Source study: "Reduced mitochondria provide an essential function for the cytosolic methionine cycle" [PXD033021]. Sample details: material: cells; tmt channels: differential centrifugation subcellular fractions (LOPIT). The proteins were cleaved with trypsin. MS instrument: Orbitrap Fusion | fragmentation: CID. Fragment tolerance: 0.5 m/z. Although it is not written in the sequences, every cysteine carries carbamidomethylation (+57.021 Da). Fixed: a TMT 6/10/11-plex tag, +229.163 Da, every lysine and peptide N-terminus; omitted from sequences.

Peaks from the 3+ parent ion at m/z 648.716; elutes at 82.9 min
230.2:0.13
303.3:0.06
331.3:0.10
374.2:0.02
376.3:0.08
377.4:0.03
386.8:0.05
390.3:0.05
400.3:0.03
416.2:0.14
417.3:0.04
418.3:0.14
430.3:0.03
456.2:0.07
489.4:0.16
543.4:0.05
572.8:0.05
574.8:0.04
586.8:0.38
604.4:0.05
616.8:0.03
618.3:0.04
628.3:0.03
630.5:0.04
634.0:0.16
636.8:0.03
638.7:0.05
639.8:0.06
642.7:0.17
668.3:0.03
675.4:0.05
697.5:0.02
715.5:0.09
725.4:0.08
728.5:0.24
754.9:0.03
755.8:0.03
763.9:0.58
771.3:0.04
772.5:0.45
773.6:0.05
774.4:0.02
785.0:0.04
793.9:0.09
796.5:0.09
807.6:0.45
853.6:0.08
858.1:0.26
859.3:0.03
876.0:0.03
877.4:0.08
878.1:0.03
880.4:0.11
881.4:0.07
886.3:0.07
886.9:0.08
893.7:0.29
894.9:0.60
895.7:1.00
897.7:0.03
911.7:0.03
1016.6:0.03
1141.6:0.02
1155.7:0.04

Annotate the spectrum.
- a1, 303.3
- b1, 331.3
- y1, 376.3
- y1 isotope, 377.4
- y5 2+, 386.8
- a2, 390.3
- b2-H2O, 400.3
- b2, 418.3
- y2, 489.4
- y8 2+, 574.8
- b9 2+, 586.8
- parent-H2O 3+, 642.7
- y4, 675.4
- a5, 697.5
- y11 2+, 715.5
- b5, 725.4
- b12 2+, 728.5
- y12 2+, 763.9
- y5, 772.5
- y5 isotope, 773.6
- b13 2+, 785.0
- b6, 796.5
- y13 2+, 807.6
- b7, 853.6
- b8, 1016.6

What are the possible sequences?
1. TSPPLAGYRPGELK, probability 0.99

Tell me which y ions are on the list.
y1, y2, y4, y5, y8, y11, y12 and y13.

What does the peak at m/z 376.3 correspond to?
m/z 376.3 is identified as y1, representing the last residue (K), charge 1+.

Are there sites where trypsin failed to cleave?
It has none.